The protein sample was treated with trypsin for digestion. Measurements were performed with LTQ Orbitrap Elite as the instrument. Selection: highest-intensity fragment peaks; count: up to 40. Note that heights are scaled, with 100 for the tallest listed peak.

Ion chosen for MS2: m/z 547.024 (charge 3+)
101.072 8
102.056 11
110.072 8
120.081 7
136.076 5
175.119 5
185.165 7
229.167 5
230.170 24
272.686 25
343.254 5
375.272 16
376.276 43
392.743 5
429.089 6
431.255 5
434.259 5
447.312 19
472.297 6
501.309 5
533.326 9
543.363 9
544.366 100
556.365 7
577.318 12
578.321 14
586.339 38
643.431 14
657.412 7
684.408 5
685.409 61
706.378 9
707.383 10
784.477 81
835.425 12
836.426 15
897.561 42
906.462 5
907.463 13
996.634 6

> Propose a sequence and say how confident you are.
(tmt)-IENVVLVVPAK(tmt) - 99%

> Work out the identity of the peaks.
| m/z | ion |
|---|---|
| 102.06 | imm E |
| 230.17 | cleaved tag |
| 272.69 | y3++ |
| 343.25 | b1 |
| 376.28 | y1 |
| 447.31 | y2 |
| 472.30 | b2 |
| 544.37 | y3 |
| 586.34 | b3 |
| 643.43 | y4 |
| 657.41 | a4 |
| 685.41 | b4 |
| 784.48 | b5 |
| 897.56 | b6 |
| 996.63 | b7 |